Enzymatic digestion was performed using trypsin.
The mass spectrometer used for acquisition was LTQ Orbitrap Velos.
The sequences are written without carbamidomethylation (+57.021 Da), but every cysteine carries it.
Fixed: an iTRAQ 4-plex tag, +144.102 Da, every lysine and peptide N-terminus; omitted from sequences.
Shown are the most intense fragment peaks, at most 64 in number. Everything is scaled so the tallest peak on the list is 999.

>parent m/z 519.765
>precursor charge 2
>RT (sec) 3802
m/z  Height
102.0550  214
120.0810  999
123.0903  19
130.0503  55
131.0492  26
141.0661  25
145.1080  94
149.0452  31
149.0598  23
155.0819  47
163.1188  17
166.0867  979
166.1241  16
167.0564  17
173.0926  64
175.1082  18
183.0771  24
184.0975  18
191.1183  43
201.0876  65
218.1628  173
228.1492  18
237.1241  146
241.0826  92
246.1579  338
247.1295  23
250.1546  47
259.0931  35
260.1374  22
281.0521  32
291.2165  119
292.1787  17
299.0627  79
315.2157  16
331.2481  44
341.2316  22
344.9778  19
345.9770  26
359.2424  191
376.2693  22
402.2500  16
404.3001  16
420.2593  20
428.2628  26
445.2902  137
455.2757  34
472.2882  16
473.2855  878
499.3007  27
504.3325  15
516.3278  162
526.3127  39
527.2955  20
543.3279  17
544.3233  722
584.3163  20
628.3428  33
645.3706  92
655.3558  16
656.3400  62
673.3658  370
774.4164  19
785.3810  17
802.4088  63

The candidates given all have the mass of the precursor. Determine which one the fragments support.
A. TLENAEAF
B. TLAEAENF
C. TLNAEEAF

Candidate C: TLNAEEAF.

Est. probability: 99%
Fragment matches:
m/z 102.0550: imm E
m/z 120.0810: imm F
m/z 145.1080: intact tag
m/z 166.0867: y1
m/z 173.0926: int AE-CO
m/z 183.0771: int AE-H2O
m/z 201.0876: int AE
m/z 218.1628: a1
m/z 237.1241: y2
m/z 241.0826: int EE-H2O
m/z 246.1579: b1
m/z 259.0931: int EE
m/z 331.2481: a2
m/z 341.2316: b2-H2O
m/z 359.2424: b2
m/z 445.2902: a3
m/z 455.2757: b3-H2O
m/z 473.2855: b3
m/z 516.3278: a4
m/z 526.3127: b4-H2O
m/z 527.2955: b4-NH3
m/z 544.3233: b4
m/z 645.3706: a5
m/z 655.3558: b5-H2O
m/z 656.3400: b5-NH3
m/z 673.3658: b5
m/z 774.4164: a6
m/z 785.3810: b6-NH3
m/z 802.4088: b6